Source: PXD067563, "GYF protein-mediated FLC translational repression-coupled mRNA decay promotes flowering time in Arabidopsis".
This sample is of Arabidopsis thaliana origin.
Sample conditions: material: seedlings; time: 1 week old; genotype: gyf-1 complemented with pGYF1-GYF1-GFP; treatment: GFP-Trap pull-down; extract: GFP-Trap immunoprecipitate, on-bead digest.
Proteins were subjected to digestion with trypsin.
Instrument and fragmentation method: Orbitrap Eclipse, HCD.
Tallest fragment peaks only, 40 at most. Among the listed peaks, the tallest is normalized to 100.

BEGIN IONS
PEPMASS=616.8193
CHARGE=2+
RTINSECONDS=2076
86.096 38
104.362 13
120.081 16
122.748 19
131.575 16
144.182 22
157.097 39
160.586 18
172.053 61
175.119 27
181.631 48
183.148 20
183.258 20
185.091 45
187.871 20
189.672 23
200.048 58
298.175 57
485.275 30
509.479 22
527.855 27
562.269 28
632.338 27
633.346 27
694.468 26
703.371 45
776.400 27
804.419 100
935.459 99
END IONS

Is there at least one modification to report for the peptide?
No, none.

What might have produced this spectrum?
* SPIMTATDVAAR | very strong, 99%

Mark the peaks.
L/I immonium	86.096
a2	157.097
y1	175.119
b2	185.091
b3	298.175
y6	632.338
y7	703.371
y8	804.419
y9	935.459

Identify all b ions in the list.
b2 and b3.